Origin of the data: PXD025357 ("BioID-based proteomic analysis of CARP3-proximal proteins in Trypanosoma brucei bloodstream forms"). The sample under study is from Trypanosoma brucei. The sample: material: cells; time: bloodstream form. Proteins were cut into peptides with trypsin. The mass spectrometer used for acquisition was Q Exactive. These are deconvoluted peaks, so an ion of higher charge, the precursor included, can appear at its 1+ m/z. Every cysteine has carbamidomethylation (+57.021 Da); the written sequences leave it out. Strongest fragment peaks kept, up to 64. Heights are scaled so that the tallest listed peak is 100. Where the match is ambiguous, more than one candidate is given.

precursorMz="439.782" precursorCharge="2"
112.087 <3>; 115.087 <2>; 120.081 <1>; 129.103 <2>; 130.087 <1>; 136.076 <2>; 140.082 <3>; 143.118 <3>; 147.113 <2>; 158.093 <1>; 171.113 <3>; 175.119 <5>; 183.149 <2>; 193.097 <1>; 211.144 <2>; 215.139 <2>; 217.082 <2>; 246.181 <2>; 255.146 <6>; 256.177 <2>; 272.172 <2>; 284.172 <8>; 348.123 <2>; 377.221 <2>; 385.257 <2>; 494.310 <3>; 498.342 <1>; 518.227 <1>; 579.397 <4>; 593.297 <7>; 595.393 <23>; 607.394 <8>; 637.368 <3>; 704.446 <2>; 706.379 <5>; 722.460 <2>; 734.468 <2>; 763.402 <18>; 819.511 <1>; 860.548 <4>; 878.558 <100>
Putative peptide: [Formyl]-VRPLLPR (80%) or anything else (20%)
Neutral mass: 877.549 Da
Peak identities:
mz,ion
175.119,y1
272.172,y2
385.257,y3
498.342,y4
595.393,y5
284.172,b2
494.310,b4
607.394,b5
704.446,b6
158.093,y1-NH3
255.146,y2-NH3
734.468,y6-NH3
256.177,a2
579.397,a5
878.558,prec
112.087,imm. R-NH3